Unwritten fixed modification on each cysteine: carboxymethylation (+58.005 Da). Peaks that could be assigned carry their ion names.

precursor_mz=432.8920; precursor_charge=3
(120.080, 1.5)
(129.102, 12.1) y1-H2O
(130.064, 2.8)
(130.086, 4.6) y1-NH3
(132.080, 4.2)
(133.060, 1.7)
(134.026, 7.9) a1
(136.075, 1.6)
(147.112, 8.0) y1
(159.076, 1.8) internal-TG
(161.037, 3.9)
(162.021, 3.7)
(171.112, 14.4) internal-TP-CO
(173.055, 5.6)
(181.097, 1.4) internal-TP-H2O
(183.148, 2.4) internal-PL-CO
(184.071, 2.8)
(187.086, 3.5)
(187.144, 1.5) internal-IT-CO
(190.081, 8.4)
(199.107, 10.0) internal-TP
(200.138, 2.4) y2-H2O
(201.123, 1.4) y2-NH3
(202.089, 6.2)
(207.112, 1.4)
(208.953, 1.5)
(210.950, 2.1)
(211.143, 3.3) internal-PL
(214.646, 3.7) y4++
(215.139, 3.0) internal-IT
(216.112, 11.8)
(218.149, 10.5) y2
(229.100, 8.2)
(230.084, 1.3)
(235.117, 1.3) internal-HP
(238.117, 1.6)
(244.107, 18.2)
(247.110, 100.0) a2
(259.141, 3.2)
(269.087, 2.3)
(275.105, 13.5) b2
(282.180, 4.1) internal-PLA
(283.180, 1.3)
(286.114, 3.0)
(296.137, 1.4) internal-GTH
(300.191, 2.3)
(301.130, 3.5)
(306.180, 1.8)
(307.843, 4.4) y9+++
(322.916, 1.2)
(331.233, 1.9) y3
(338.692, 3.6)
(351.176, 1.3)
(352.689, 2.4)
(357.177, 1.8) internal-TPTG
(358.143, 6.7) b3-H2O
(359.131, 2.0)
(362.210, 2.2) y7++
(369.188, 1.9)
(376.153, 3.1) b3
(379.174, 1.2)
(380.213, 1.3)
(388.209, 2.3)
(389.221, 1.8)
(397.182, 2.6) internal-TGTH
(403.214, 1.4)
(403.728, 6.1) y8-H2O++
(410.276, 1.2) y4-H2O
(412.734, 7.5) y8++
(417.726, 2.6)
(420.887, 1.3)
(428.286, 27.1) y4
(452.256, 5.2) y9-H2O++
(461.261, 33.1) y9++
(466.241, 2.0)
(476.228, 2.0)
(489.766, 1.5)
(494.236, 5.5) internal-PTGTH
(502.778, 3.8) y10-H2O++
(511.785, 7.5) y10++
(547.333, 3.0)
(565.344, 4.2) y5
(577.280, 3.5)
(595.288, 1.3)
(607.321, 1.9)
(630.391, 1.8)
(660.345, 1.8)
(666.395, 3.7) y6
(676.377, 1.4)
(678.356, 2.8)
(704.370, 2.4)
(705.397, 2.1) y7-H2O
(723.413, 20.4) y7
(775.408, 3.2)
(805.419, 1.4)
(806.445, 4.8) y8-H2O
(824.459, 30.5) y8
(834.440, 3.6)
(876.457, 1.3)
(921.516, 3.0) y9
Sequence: CITPTGTHPLAK
Certainty: very strong
Modifications: only the fixed ones; Formula: C56H93N15O18S; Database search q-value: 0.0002; From protein: Progranulin (GRN, P28799); Taxon: Homo sapiens; Observed mass: 1295.654 Da; Residues whose order the peaks leave open: C1-I2

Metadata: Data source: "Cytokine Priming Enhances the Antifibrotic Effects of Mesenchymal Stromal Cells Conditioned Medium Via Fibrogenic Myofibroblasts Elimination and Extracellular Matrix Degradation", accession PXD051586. The sample comes from Homo sapiens. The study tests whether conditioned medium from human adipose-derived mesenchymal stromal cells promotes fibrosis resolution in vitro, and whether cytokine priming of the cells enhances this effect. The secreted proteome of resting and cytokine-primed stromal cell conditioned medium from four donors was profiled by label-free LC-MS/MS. Experimental condition: strain: adipose-derived mesenchymal stromal cells; material: conditioned medium; treatment: none (resting); extract: proteins retained on 3 kDa filter. Peptides were produced with trypsin as the protease. Instrument = Orbitrap Fusion.